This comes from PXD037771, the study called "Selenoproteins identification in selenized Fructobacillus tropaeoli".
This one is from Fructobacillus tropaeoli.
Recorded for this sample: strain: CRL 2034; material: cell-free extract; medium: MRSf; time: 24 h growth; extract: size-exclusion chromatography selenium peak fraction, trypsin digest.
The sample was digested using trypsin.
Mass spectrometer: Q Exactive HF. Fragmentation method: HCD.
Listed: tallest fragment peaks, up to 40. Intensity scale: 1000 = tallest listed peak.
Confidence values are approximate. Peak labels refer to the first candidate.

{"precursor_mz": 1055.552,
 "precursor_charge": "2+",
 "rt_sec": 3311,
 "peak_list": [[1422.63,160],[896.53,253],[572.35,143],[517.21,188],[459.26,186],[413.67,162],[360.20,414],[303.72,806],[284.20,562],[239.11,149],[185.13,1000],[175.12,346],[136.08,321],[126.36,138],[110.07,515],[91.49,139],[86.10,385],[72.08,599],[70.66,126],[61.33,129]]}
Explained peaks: 175.12 is y1 +R, 360.20 is y3 +GQ, 459.26 is y4 +V, 572.35 is y5 +L, 896.53 is y9, 185.13 is b2 +IA, 284.20 is b3 +V, 239.11 is internal TH, 72.08 is imm V, 86.10 is imm L/I, 110.07 is imm H, 136.08 is imm Y
Sequence: IAVYTHDADLDPVGALVGQR - 0.90
Mods: none | Formula: C93H148N26O30 | Matched intensity: 73% | Cleavages seen: 7 of 19 | Protein: Transcription termination/antitermination protein NusA (nusA, A0ABM9MMN9) | Observed mass: 2109.089 Da | Residues whose order the peaks leave open: I1-A2, Y4-D11, P12-A15, G18-Q19